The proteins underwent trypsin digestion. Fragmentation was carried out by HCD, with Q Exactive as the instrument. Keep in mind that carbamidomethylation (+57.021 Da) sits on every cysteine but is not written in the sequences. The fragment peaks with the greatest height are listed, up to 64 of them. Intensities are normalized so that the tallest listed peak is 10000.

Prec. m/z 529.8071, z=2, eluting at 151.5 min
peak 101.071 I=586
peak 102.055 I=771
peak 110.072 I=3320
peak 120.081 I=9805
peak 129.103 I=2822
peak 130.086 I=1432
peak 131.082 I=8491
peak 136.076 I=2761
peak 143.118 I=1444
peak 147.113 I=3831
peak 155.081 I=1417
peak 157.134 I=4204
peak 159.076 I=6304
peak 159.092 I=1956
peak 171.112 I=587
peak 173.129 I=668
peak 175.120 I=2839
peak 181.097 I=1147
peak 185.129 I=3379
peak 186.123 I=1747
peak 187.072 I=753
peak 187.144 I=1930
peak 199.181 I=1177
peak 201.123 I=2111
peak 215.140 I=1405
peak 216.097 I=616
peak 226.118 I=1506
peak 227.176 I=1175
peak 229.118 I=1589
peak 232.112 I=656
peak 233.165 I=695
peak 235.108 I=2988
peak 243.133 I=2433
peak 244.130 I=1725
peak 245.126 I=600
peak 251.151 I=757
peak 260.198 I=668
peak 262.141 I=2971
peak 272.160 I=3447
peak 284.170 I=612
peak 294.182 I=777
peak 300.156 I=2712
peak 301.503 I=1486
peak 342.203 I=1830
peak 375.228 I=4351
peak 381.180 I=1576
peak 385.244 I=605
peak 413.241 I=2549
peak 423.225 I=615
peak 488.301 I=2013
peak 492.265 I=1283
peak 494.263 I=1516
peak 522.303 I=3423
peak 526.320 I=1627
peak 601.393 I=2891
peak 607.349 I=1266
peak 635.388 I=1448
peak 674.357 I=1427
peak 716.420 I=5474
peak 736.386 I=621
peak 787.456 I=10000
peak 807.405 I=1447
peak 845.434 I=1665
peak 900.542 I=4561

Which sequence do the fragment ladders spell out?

Precursor m/z 529.8071, charge 2+, neutral mass 1057.600 Da.

y series from the C-terminal end, starting value H2O + H+ (19.018):
y1 147.113: +128.095 = K
y2 262.141: +115.028 = D
y3 375.228: +113.087 = L/I
y5 601.393: +226.165 = a gap consistent with L/I + L/I
y6 716.420: +115.027 = D
y7 787.456: +71.036 = A
y8 900.542: +113.086 = L/I
Step from the final y ion to the whole peptide (MH+): 158.06 = a gap (could be A + S, or G + T, in either order)

b series, N-terminal end first, starting from the mass of a proton (1.007):
b2 159.076: +158.069 = a gap (could be A + S, or G + T, in either order)
b3 272.160: +113.084 = L/I

Result: <158.069>LAD<226.165>LDK, incomplete where a mass is shown. L is written for L/I.

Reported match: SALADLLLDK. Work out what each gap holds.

SA accounts for the 158.069 gap (calc. 158.069).
LL accounts for the 226.165 gap (calc. 226.168).
Total: 1057.602 Da calculated, 1057.600 Da from the precursor.

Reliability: 0.99
Peak annotations:
129.103 → y1-H2O
130.086 → y1-NH3
131.082 → a2
147.113 → y1
159.076 → b2
244.130 → y2-H2O
262.141 → y2
272.160 → b3
300.156 → int(LAD)
342.203 → int(DLL)
375.228 → y3
413.241 → int(LADL)
601.393 → y5
716.420 → y6
787.456 → y7
900.542 → y8